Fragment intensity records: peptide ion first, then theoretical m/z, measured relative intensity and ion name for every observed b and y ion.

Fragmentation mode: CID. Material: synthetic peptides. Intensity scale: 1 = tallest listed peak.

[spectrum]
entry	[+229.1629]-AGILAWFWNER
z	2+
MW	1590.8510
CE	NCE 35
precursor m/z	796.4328
#mz, relative abundance, assignment
301.207, 0.250, b(1)
304.162, 0.030, y(2)
358.229, 0.450, b(2)
376.180, 0.020, y(5)^2
418.204, 0.050, y(3)
471.313, 0.780, b(3)
584.397, 0.800, b(4)
604.284, 0.220, y(4)
646.333, 0.010, y(10)^2
655.434, 1.000, b(5)
751.352, 0.390, y(5)
841.513, 0.630, b(6)
937.432, 0.650, y(6)
988.582, 0.640, b(7)
1008.469, 0.810, y(7)
1121.553, 0.850, y(8)
1174.661, 0.180, b(8)
1234.637, 0.130, y(9)
1288.704, 0.120, b(9)
1291.658, 0.530, y(10)
1417.747, 0.290, b(10)

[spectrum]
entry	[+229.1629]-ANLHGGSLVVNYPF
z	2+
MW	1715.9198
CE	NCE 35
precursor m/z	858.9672
#mz, relative abundance, assignment
263.139, 0.040, y(2)
426.202, 0.030, y(3)
433.738, 0.030, b(7)^2
490.280, 0.050, b(8)^2
528.334, 0.020, b(3)
540.245, 0.130, y(4)
589.348, 0.110, b(10)^2
639.314, 0.010, y(5)
646.370, 0.380, b(11)^2
665.393, 0.060, b(4)
722.415, 0.010, b(5)
727.901, 1.000, b(12)^2
776.428, 0.070, b(13)^2
779.436, 0.010, b(6)
979.552, 0.040, b(8)
1078.621, 0.120, b(9)
1177.689, 0.110, b(10)
1291.732, 0.060, b(11)
1454.795, 0.080, b(12)

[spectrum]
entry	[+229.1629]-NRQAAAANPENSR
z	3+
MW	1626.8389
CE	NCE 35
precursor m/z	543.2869
#mz, relative abundance, assignment
175.119, 0.040, y(1)
250.661, 0.110, b(2)^2
262.151, 0.020, y(2)
301.648, 0.110, y(5)^2
314.690, 0.070, b(3)^2
344.213, 0.030, b(1)
350.209, 0.110, b(4)^2
358.670, 0.030, y(6)^2
376.194, 0.220, y(3)
385.727, 0.130, b(5)^2
421.246, 0.140, b(6)^2
429.707, 0.030, y(8)^2
456.764, 0.200, b(7)^2
465.225, 0.100, y(9)^2
500.314, 0.160, b(2)
505.237, 0.130, y(4)
513.786, 1.000, b(8)^2
562.312, 0.070, b(9)^2
602.289, 0.430, y(5)
626.833, 0.570, b(10)^2
628.373, 0.120, b(3)
642.824, 0.030, y(12)^2
683.855, 0.130, b(11)^2
699.410, 0.080, b(4)
716.332, 0.150, y(6)
727.371, 0.180, b(12)^2
770.447, 0.020, b(5)
787.369, 0.100, y(7)
841.484, 0.040, b(6)
858.406, 0.080, y(8)
912.521, 0.050, b(7)
929.444, 0.040, y(9)
1000.481, 0.020, y(10)
1026.564, 0.060, b(8)
1128.539, 0.030, y(11)

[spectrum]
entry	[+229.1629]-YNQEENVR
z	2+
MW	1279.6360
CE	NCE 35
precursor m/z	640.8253
#mz, relative abundance, assignment
259.140, 0.010, y(4)^2
274.187, 0.070, y(2)
387.691, 0.010, y(6)^2
388.230, 0.460, y(3)
393.234, 0.270, b(1)
507.276, 0.290, b(2)
517.273, 0.720, y(4)
635.335, 0.070, b(3)
646.315, 0.050, y(5)
764.378, 1.000, b(4)
774.374, 0.150, y(6)
888.417, 0.590, y(7)
893.420, 0.850, b(5)
1007.463, 0.740, b(6)
1106.532, 0.450, b(7)

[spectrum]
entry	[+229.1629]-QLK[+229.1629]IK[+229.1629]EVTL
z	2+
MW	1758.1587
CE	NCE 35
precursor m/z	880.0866
#mz, relative abundance, assignment
358.229, 0.080, b(1)
471.313, 0.060, b(2)
644.934, 0.030, y(7)^2
649.960, 0.350, b(5)^2
701.476, 0.130, y(8)^2
714.481, 0.870, b(6)^2
764.016, 1.000, b(7)^2
814.539, 0.650, b(8)^2
818.518, 0.200, y(5)
828.571, 0.180, b(3)
931.603, 0.110, y(6)
941.655, 0.130, b(4)
1288.860, 0.100, y(7)
1298.913, 0.010, b(5)
1401.944, 0.080, y(8)
1427.955, 0.010, b(6)

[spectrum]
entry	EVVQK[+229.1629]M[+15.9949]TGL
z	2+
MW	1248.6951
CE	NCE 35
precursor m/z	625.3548
#mz, relative abundance, assignment
189.123, 0.020, y(2)
229.118, 0.130, b(2)
290.171, 0.180, y(3)
328.187, 0.090, b(3)
407.255, 0.030, b(5)^2
437.206, 0.350, y(4)
456.245, 0.070, b(4)
461.765, 0.580, y(6)^2
480.773, 0.250, b(6)^2
511.299, 1.000, y(7)^2
531.297, 0.660, b(7)^2
559.807, 0.580, b(8)^2
560.833, 0.250, y(8)^2
794.464, 0.630, y(5)
813.503, 0.400, b(5)
922.523, 0.490, y(6)
960.539, 0.200, b(6)
1021.591, 0.110, y(7)

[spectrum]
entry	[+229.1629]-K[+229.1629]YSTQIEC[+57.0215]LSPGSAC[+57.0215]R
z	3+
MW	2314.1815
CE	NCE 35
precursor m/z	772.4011
#mz, relative abundance, assignment
324.150, 0.057, y(6)^2
375.749, 0.029, b(2)^2
419.265, 0.057, b(3)^2
469.789, 0.057, b(4)^2
493.219, 0.057, y(4)
504.223, 0.029, y(9)^2
533.818, 0.743, b(5)^2
550.240, 0.086, y(5)
568.745, 0.057, y(10)^2
587.428, 0.057, b(1)
590.361, 0.286, b(6)^2
647.293, 0.771, y(6)
654.882, 0.943, b(7)^2
689.316, 0.257, y(12)^2
734.325, 1.000, y(7)
739.840, 0.057, y(13)^2
750.491, 0.714, b(2)
791.439, 0.257, b(9)^2
834.955, 0.800, b(10)^2
837.523, 0.029, b(3)
847.409, 0.229, y(8)
911.992, 0.057, b(12)^2
938.571, 0.057, b(4)
955.508, 0.057, b(13)^2
1007.440, 0.314, y(9)
1066.630, 0.086, b(5)
1071.042, 0.057, b(15)^2
1136.482, 0.229, y(10)
1179.714, 0.057, b(6)
1249.566, 0.086, y(11)
1308.756, 0.057, b(7)

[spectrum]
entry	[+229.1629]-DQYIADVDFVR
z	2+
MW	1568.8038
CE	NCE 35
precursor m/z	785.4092
#mz, relative abundance, assignment
274.187, 0.010, y(2)
345.197, 0.150, b(1)
421.256, 0.550, y(3)
473.256, 0.110, b(2)
536.283, 0.030, y(4)
613.314, 0.030, y(10)^2
635.351, 0.910, y(5)
636.319, 0.550, b(3)
749.403, 0.200, b(4)
750.378, 0.180, y(6)
820.440, 0.140, b(5)
821.415, 0.180, y(7)
934.499, 0.110, y(8)
935.467, 1.000, b(6)
1034.536, 0.080, b(7)
1097.563, 0.090, y(9)
1149.562, 0.550, b(8)
1225.621, 0.100, y(10)
1296.631, 0.060, b(9)
1395.699, 0.070, b(10)

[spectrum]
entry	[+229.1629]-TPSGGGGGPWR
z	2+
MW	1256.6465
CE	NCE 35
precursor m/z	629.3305
#mz, relative abundance, assignment
331.218, 0.340, b(1)
458.251, 0.010, y(3)
464.225, 0.020, y(10)^2
515.303, 0.040, b(3)
572.324, 0.030, b(4)
686.367, 0.050, b(6)
743.358, 0.100, y(8)
800.410, 0.210, b(8)
830.390, 0.050, y(9)
897.463, 0.010, b(9)
927.443, 1.000, y(10)
1083.542, 0.070, b(10)